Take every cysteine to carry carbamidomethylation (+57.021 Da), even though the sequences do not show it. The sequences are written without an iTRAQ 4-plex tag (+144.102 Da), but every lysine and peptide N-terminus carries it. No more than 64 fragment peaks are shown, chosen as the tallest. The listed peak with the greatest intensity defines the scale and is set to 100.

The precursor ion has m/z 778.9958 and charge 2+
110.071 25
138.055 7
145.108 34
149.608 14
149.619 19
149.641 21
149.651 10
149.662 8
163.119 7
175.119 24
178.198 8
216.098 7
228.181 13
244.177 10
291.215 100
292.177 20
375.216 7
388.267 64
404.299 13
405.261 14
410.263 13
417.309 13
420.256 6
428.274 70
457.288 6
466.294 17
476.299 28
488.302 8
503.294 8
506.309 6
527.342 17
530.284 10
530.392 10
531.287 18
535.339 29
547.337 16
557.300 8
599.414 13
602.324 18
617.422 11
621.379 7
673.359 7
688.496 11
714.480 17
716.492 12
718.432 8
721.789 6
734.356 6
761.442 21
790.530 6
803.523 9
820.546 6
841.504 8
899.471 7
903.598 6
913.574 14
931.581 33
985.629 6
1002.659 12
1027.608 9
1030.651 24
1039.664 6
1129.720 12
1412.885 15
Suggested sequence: KLSVSQVVHK (prob. 99%)
Mods: only the fixed ones
Calculated mass: 1555.9775 Da
Mass error: -0.3 ppm
Share of listed intensity explained: 47%
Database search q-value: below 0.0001
Protein's organism: Mus musculus
Precursor neutral mass: 1555.977 Da
Order not fixed by the main ion series: none
Matched peaks: y1 (291.215); y2 (428.274); y3 (527.342); y6 (841.504); y8 (1027.608); b1 (417.309); b2 (530.392); b3 (617.422); b4 (716.492); b5 (803.523); b6 (931.581); b6^2 (466.294); b7 (1030.651); b8 (1129.720); y2-H2O (410.263); b3-H2O (599.414); b6-H2O (913.574); b6-H2O^2 (457.288); a4 (688.496); a7 (1002.659); Imm-H (110.071); tag ion (145.108)

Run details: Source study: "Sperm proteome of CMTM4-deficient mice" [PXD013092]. The sample analysed here came from Mus musculus. Sample details: material: sperm; itraq mix: Cmtm4 knockout and wild type. Digest: trypsin. Spectrometer: Q Exactive.